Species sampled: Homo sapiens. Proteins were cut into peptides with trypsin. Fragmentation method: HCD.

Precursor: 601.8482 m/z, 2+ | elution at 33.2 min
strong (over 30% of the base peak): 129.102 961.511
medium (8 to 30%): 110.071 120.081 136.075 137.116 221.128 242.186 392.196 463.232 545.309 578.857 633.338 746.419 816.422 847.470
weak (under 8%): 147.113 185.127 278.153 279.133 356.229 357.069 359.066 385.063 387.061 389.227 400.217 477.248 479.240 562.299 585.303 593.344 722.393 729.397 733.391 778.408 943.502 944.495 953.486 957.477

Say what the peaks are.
{"y1": 147.113, "y2": 278.153, "y3": 392.196, "y4": 463.232, "y5": 562.299, "y6": 633.338, "y7": 746.419, "y8": 847.470, "y9": 961.511, "y10++": 545.309, "b2": 242.186, "b3": 356.229, "y1-H2O": 129.102, "y7-NH3": 729.397, "y9-H2O": 943.502, "internal-LA": 185.127, "internal-NTLA": 400.217}

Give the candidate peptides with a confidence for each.
LKNTLAVANMK (99%)

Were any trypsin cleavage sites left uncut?
The sequence shows 1: after K2.

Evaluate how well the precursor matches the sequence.
The calculated value is m/z 601.8499, and the resulting error is -2.9 ppm.